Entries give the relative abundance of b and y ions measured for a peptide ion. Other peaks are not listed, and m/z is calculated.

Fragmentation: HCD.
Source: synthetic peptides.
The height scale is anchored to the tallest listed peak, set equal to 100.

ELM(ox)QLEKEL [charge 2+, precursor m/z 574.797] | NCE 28
132.102 67 y1
243.134 100 b2
261.145 13 y2
389.239 85 y3
390.169 16 b3
444.728 16 b7++
453.734 40 y7++
509.250 13 b8++
510.276 8 y8++
518.282 67 y4
631.366 53 y5
759.425 56 y6
760.355 15 b6
888.450 13 b7
906.460 60 y7
1017.492 35 b8

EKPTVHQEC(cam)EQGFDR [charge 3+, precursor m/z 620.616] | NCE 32
175.119 9 y1
290.146 2 y2
437.214 2 y3
494.236 14 y4
584.738 1 y9++
622.294 9 y5
653.267 32 y10++
702.802 10 y11++
751.337 6 y6
753.326 7 y12++
801.852 100 y13++
911.368 12 y7
1040.410 14 y8
1168.469 16 y9
1305.528 8 y10

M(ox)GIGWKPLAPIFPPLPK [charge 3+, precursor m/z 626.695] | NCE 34
147.113 4 y1
205.064 17 b2
244.166 33 y2
276.181 5 y5++
318.148 31 b3
349.715 2 y6++
357.250 2 y3
375.170 5 b4
393.702 3 b7++
454.302 11 y4
454.784 20 y8++
485.763 3 b9++
534.289 7 b10++
551.355 100 y5
561.249 9 b5
595.371 2 y11++
659.418 3 y12++
689.344 4 b6
698.424 53 y6
780.969 1 y14++
786.397 3 b7
811.508 14 y7
899.481 3 b8
908.560 41 y8
970.518 14 b9
979.598 8 y9
1092.682 2 y10
1180.655 2 b11
1189.734 21 y11

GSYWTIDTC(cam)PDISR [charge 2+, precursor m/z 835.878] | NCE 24
175.119 3 y1
262.151 15 y2
308.124 14 b3
375.235 6 y3
490.262 1 y4
494.203 17 b4
538.756 1 y9++
587.315 39 y5
589.280 1 y10++
595.251 18 b5
682.319 20 y11++
708.335 9 b6
747.345 29 y6
763.851 5 y12++
823.362 4 b7
848.393 33 y7
924.410 4 b8
963.420 100 y8
1076.504 59 y9
1084.440 3 b9
1177.552 73 y10
1363.631 11 y11
1409.604 1 b12

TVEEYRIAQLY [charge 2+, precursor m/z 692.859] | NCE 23
182.081 40 y1
201.123 60 b2
295.165 70 y2
330.166 20 b3
423.224 20 y3
545.780 90 b9++
592.801 20 y9++
602.322 70 b10++
763.446 10 y6
778.373 10 b6
891.457 20 b7
926.509 20 y7
962.494 50 b8
1055.552 20 y8
1090.553 100 b9
1184.595 90 y9
1203.637 20 b10

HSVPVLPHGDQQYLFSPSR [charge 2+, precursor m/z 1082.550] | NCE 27
225.098 20 b2
324.167 30 b3
359.204 7 y3
446.236 8 y4
520.288 11 b5
593.304 4 y5
633.372 38 b6
706.388 3 y6
717.842 4 y12++
766.368 22 y13++
822.910 7 y14++
867.484 4 b8
869.452 3 y7
920.971 100 y16++
970.505 33 y17++
1014.021 13 y18++
1039.532 8 b10
1125.569 14 y9
1297.617 10 y11
1434.676 4 y12
1531.729 82 y13
1644.813 11 y14
1718.865 4 b15
1840.934 33 y16
1940.002 2 y17

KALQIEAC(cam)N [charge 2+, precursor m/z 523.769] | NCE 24
133.061 100 y1
200.139 2 b2
293.091 37 y2
313.223 10 b3
342.208 5 b6++
364.129 17 y3
377.727 9 b7++
441.282 12 b4
457.742 6 b8++
493.171 21 y4
554.366 40 b5
606.255 13 y5
683.409 28 b6
734.314 6 y6
754.446 44 b7
847.398 2 y7
914.476 63 b8

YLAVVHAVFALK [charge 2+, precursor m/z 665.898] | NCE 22
147.113 15 y1
260.197 4 y2
277.155 33 b2
331.234 4 y3
348.192 39 b3
393.237 4 y7++
442.771 3 y8++
447.260 33 b4
478.302 6 y4
492.305 18 y9++
527.824 100 y10++
536.303 4 b10++
546.329 16 b5
577.371 5 y5
584.366 16 y11++
592.845 3 b11++
648.408 14 y6
683.388 10 b6
754.425 9 b7
785.467 64 y7
853.493 5 b8
884.535 69 y8
983.604 19 y9
1000.561 4 b9
1054.641 59 y10
1071.599 18 b10
1184.683 17 b11

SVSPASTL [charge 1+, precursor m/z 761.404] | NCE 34
187.108 17 b2
233.150 8 y2
274.140 17 b3
320.182 13 y3
371.193 6 b4
391.219 2 y4
442.230 7 b5
488.271 100 y5
529.262 4 b6
575.304 24 y6

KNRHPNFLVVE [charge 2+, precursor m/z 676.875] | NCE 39
148.060 45 y1
247.129 28 y2
374.204 39 b6++
399.246 21 b3
447.738 100 b7++
504.280 90 b8++
536.305 41 b4
553.815 24 b9++
603.349 4 b10++
747.401 15 b6
894.469 12 b7
1007.553 19 b8
1106.622 6 b9
1224.648 4 y10

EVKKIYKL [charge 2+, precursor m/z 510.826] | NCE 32
132.102 25 y1
229.118 12 b2
260.197 77 y2
357.213 2 b3
396.771 32 y6++
423.260 43 y3
445.279 100 b7++
446.305 30 y7++
485.308 8 b4
536.344 25 y4
598.392 22 b5
664.439 60 y5
761.456 25 b6
792.534 67 y6
889.551 20 b7

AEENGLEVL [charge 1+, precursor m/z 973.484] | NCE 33
132.102 12 y1
201.087 100 b2
231.170 20 y2
330.130 51 b3
444.173 24 b4
501.194 73 b5
614.278 27 b6
743.321 21 b7